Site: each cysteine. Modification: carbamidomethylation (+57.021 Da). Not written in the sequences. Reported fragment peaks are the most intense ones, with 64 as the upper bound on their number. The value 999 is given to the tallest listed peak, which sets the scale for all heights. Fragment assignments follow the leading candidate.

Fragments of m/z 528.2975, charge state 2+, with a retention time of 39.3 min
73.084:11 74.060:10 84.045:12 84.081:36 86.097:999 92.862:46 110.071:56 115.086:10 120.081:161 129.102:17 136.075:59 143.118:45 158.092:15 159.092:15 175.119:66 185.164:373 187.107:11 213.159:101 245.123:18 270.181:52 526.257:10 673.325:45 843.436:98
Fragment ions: 175.119 (y1); 526.257 (y4); 673.325 (y5); 843.436 (y7); 213.159 (b2); 270.181 (b3); 158.092 (y1-NH3); 245.123 (y2-NH3); 185.164 (a2); 74.060 (T immonium); 86.097 (L/I immonium); 120.081 (F immonium); 136.075 (Y immonium)
Rank 1: VIGLFTYSR [98%]
Mods: none
Mass error: -0.6 ppm
Backbone bonds with an ion: 5 of 8
Order not shown by the fragments: V1-I2, T6-S8

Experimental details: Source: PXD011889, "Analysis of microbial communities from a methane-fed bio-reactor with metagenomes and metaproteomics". Recorded for this sample: organism: bioreactor microbial community (Methylocystis, Pseudoxanthomonas, Meiothermus); treatment: methane with selenate as electron acceptor. The protease here was trypsin. Acquisition: HCD on Q Exactive Plus.